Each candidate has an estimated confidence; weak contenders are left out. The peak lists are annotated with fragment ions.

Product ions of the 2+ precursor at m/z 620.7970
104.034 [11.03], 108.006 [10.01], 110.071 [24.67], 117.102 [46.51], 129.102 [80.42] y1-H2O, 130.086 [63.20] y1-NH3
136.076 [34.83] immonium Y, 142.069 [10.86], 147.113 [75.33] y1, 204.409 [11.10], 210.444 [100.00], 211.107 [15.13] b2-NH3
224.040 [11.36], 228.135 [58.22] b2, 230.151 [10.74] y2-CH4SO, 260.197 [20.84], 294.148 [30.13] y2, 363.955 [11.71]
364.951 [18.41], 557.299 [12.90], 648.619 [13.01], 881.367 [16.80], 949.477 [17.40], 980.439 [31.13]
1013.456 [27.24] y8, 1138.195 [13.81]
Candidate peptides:
1) VQEGYQELM[+15.9949]K: very likely, 90%
Mods: oxidation on M9
Calculated monoisotopic mass: 1239.5805 Da
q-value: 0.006
Protein's organism: Bacillus subtilis

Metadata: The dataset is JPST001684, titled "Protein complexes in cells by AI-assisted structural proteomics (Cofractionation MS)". The sample under study is from Bacillus subtilis subsp. subtilis str. 168. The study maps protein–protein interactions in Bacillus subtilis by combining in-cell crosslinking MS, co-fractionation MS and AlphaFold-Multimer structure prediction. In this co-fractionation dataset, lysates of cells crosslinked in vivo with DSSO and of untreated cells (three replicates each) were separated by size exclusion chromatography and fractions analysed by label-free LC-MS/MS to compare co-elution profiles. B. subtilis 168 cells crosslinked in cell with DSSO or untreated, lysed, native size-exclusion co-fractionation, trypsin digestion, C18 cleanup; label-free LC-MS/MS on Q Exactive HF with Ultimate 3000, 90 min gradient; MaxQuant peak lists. Sample conditions: strain: 168. Proteolytic enzyme: trypsin.